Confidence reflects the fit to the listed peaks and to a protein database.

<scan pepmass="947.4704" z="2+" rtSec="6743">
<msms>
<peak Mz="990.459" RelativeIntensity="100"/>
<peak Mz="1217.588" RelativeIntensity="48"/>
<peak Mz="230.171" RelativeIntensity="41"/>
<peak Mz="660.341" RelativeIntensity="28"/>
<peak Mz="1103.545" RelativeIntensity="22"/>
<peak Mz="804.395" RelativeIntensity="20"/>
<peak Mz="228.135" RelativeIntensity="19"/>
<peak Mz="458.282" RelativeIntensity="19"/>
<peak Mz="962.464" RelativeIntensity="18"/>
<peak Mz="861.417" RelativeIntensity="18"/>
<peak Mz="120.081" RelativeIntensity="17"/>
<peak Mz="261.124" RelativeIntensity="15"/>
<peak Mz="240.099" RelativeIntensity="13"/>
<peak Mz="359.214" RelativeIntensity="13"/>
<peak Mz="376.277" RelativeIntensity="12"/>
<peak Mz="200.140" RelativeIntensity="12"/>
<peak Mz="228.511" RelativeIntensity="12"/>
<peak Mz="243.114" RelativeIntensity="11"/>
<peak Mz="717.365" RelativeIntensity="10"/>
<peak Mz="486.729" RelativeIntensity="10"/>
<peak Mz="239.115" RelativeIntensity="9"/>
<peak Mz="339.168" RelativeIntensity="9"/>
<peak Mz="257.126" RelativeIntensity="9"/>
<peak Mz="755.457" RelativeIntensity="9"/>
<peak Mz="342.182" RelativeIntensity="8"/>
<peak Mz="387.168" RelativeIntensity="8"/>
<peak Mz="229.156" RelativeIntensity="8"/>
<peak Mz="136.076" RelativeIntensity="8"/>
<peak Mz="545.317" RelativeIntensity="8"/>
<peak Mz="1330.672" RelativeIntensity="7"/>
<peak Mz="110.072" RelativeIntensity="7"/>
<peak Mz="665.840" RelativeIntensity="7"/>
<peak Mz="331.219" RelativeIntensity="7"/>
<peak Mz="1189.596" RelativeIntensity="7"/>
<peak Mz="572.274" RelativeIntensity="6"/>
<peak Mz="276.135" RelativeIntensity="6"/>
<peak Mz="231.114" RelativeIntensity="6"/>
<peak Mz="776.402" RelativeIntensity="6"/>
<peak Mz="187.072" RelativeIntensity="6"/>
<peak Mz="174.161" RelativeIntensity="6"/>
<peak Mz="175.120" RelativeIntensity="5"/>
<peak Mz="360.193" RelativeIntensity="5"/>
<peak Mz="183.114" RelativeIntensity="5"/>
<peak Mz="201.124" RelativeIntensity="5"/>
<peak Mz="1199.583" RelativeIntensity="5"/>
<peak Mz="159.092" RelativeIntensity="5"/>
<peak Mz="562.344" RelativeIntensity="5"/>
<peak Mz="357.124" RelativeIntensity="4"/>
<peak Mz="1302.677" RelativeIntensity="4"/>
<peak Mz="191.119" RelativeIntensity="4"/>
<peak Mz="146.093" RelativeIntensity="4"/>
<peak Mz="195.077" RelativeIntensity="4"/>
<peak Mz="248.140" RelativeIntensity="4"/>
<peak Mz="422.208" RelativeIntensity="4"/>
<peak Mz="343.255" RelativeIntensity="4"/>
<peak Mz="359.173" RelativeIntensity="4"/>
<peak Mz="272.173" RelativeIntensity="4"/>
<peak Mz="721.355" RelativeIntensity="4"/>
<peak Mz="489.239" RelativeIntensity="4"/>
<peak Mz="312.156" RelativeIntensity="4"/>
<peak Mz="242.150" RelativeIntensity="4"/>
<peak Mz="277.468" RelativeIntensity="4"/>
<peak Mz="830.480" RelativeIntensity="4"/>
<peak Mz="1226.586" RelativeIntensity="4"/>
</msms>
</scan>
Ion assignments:
m/z 359.214: b1
m/z 458.282: b2
m/z 545.317: b3
m/z 660.341: b4
m/z 717.365: b5
m/z 804.395: b6
m/z 861.417: b7
m/z 990.459: b8
m/z 1103.545: b9
m/z 1217.588: b10
m/z 1330.672: b11
m/z 1199.583: b10-H2O
m/z 331.219: a1
m/z 776.402: a6
m/z 962.464: a8
m/z 1189.596: a10
m/z 1302.677: a11
m/z 187.072: internal-GE
m/z 200.140: internal-IN-CO
m/z 228.135: internal-IN
m/z 242.150: internal-IQ
m/z 248.140: internal-QF-CO
m/z 257.126: internal-QQ
m/z 276.135: internal-QF
m/z 120.081: immonium F
m/z 230.171: tag ion
Possible peptides: {"[TMT6plex]-EVSDGSGEINIQQFAA": 0.99}
Elemental formula: C78[13C]4H129N20[15N]O30
Theoretical neutral mass: 1892.9319 Da
Explained intensity: 64%
Source protein: Calmodulin (CMD1, P06787)
Position in protein: 128-143
Species: Saccharomyces cerevisiae
Observed mass: 1892.926 Da
Specificity: one end was not made by the enzyme

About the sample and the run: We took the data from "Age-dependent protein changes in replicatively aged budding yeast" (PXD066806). Origin (species): Saccharomyces cerevisiae. Experimental condition: strain: BY4743 (diploid); material: isolated nuclei. Proteolysis was carried out with trypsin. Measurements were performed with Q Exactive as the instrument.